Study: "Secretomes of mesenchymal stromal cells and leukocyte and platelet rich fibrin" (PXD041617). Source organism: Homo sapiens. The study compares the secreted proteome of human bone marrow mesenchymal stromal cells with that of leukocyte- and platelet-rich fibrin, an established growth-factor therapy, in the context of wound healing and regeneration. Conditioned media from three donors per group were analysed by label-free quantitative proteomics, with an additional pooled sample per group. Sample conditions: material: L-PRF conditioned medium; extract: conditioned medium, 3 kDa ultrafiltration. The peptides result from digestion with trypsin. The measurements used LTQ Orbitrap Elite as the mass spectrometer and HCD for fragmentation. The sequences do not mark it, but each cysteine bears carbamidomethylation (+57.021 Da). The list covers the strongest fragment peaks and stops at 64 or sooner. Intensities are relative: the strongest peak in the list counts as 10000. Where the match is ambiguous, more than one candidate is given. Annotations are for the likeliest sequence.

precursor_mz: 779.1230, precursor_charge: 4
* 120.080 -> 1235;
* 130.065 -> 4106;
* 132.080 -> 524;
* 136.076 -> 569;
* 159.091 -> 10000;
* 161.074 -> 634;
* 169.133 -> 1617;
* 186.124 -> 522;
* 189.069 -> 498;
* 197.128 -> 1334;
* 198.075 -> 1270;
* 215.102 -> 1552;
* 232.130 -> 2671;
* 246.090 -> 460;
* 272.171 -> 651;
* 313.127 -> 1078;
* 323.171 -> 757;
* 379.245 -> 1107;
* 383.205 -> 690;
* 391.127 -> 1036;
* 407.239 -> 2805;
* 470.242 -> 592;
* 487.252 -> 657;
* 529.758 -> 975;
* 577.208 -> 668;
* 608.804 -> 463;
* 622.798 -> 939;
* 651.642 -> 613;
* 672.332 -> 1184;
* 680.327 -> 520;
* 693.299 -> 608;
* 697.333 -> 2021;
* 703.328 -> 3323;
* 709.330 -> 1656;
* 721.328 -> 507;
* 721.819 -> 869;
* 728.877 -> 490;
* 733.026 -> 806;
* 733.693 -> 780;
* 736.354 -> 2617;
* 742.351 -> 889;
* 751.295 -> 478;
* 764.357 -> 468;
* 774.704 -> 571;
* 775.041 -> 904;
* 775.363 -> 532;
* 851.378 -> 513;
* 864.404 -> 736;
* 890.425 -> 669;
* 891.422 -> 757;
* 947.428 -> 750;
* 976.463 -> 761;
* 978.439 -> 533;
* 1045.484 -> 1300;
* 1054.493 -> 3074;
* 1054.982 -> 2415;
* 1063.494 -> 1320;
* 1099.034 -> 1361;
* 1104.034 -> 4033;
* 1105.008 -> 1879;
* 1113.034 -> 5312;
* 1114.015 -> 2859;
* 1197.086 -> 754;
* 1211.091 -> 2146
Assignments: [(232.130, "y2"), (693.299, "y6"), (407.239, "b4"), (529.758, "b10²⁺"), (622.798, "b11²⁺"), (672.332, "b12²⁺"), (728.877, "b13²⁺"), (890.425, "b16²⁺"), (976.463, "b18²⁺"), (680.327, "b19³⁺"), (1063.494, "b20²⁺"), (709.330, "b20³⁺"), (1113.034, "b21²⁺"), (742.351, "b21³⁺"), (774.704, "b22³⁺"), (1211.091, "b23²⁺"), (215.102, "y2-NH3"), (1054.493, "b20-H2O²⁺"), (1104.034, "b21-H2O²⁺"), (379.245, "a4"), (161.074, "int. GM-CO"), (169.133, "int. VP-CO"), (189.069, "int. GM"), (197.128, "int. VP"), (246.090, "int. MN"), (383.205, "int. PVW"), (159.091, "immonium W"), (775.041, "b22³⁺ M+1")]
Top candidate: LGVHPLSCHGWVLGEHGDSSVPVWSGMNV
Certainty: 90%
Other contenders: none close
Modified residues: only the fixed ones | Molecular formula: C138H205N39O40S2 | Theoretical neutral mass: 3112.4647 Da | Precursor mass error: -0.6 ppm | Backbone bonds with an ion: 13 of 28 | Species: Homo sapiens | Measured neutral mass: 3112.463 Da